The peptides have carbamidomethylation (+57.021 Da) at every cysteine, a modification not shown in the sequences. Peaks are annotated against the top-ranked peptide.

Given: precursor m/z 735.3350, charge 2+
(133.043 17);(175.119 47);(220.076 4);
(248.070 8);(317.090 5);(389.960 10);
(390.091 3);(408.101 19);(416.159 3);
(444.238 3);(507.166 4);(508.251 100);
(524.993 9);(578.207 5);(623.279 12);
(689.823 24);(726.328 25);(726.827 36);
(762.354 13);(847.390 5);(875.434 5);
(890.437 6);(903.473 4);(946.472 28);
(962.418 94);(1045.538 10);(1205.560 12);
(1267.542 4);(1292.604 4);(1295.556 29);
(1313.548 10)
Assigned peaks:
y1 +R	175.12
y4 +FGE	508.25
y5 +D	623.28
b2 +CS	248.07
b3 +C	408.10
b4 +V	507.17
b5 +A	578.21
b7 +IR	847.39
b8 +D	962.42
b11 +FGE	1295.56
y6-NH3	762.35
y7-NH3	875.43
y8-NH3	946.47
y9-NH3	1045.54
y11-NH3	1292.60
b3-H2O	390.09
a1	133.04
a2	220.08
p-H2O++	726.33
p-NH3++	726.83
Best hit: CSCVAIRDFGER
P(correct): 0.99
PTMs: only the fixed ones; Chemical formula: C59H96N20O20S2; Calculated mass: 1468.6551 Da; Matched intensity: 84%; Bond coverage: 7 of 11; Precursor neutral mass: 1468.655 Da; Stretches of unproven order: C1-S2, I6-R7, F9-E11

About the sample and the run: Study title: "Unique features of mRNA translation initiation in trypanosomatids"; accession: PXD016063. Species listed for the study: Leishmania tarentolae and Trypanosoma cruzi strain CL Brener. Proteins were cut into peptides with trypsin. Instrument | Q Exactive.